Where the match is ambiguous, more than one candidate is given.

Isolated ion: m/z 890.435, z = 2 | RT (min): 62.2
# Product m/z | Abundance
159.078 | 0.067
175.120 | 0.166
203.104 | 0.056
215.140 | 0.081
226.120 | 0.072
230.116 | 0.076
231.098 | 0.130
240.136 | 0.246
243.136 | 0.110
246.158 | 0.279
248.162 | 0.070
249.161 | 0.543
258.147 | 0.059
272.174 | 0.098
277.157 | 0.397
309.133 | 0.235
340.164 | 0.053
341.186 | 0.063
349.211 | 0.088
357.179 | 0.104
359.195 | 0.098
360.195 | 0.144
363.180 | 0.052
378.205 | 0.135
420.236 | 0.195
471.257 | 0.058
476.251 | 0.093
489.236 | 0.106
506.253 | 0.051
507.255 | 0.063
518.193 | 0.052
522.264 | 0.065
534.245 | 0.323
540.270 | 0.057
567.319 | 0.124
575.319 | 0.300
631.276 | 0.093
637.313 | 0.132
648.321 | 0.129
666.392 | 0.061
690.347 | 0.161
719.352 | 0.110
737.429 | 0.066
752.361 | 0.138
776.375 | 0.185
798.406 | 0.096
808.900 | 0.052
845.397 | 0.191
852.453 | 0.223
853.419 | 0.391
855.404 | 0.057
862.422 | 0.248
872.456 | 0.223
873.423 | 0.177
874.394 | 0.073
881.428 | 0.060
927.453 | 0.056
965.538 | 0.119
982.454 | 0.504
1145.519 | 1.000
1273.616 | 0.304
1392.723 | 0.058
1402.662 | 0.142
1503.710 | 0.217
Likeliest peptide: YLTEKYEYDVTEAR, firm, 99%
PTMs: none
Chemical formula: C80H118N18O28
Theoretical neutral mass: 1778.8363 Da
Explained intensity: 61%
Neutral mass: 1778.855 Da
Order not fixed by the main ion series: T11-E12
Peak labels: 175.12 y1, 203.10 internal TE-CO, 215.14 internal LT, 231.10 internal TE, 240.14 internal EK-H2O, 246.16 y2, 249.16 a2, 258.15 internal EK, 277.16 b2, 341.19 internal TEK-H2O, 359.20 internal TEK, 360.20 b3-H2O, 378.21 b3, 476.25 y4, 489.24 b4-H2O, 522.26 internal TEKY, 575.32 y5, 637.31 y10^2+, 690.35 y6, 752.36 y12^2+, 798.41 b6, 808.90 y13^2+, 853.42 y7, 881.43 p-H2O^2+, 927.45 b7, 982.45 y8, 1145.52 y9, 1273.62 y10, 1402.66 y11, 1503.71 y12

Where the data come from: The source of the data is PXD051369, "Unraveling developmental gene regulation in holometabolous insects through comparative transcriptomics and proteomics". Material from Bombyx mori was analysed. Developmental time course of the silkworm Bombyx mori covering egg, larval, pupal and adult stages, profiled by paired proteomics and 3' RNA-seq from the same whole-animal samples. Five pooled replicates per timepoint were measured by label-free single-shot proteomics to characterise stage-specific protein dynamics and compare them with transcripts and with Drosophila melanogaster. Recorded for this sample: material: whole animal; time: egg, freshly laid (white); stage: egg. Enzymatic digestion was performed using trypsin. These are HCD spectra acquired on Orbitrap Exploris 480.